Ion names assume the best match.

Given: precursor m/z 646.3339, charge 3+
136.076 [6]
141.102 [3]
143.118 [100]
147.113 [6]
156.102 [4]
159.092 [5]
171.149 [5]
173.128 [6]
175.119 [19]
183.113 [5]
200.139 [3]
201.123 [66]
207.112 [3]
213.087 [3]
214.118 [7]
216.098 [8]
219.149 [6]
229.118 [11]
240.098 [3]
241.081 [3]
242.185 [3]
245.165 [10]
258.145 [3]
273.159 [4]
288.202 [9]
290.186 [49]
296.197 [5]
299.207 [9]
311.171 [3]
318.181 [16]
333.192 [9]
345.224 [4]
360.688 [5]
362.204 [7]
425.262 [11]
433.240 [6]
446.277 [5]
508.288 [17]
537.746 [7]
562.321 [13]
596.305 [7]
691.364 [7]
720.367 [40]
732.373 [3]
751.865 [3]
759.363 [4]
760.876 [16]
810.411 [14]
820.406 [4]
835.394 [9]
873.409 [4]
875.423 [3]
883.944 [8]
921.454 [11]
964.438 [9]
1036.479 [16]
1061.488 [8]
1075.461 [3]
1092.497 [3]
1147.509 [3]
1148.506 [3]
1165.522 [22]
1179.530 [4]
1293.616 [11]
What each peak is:
| m/z | ion |
|---|---|
| 175.12 | y1 +R |
| 288.20 | y2 +L |
| 425.26 | y3 +H |
| 562.32 | y4 +H |
| 691.36 | y5 +E |
| 820.41 | y6 +E |
| 921.45 | y7 +T |
| 1036.48 | y8 +D |
| 1165.52 | y9 +E |
| 1293.62 | y10 +K |
| 732.37 | y12(2+) +GI |
| 760.88 | y13(2+) +G |
| 810.41 | y14(2+) +V |
| 883.94 | y15(2+) +F |
| 318.18 | b2 +[Carbamidomethyl]-IF |
| 1147.51 | y9-H2O |
| 1148.51 | y9-NH3 |
| 751.87 | y13-H2O(2+) |
| 875.42 | y15-NH3(2+) |
| 143.12 | a1 |
| 290.19 | a2 |
| 214.12 | internal VGG |
| 242.19 | internal IK |
| 258.15 | internal KE |
| 299.21 | internal GIK |
Matches:
- [Carbamidomethyl]-IFVGGIKEDTEEHHLR, 0.45
- [Carbamidomethyl]-LFVGGIKEDTEEHHLR, 0.45
- something unlisted, 0.10

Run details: Sample from Homo sapiens. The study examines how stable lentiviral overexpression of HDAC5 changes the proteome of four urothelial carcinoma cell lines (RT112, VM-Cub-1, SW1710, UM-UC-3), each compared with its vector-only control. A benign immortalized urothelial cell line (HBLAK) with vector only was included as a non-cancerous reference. Recorded for this sample: strain: HBLAK; material: cultured cells; genotype: empty vector control; health: benign urothelial; medium: CnT-Prime epithelial culture medium. The protease used was trypsin. Recorded with HCD fragmentation (instrument: Q Exactive).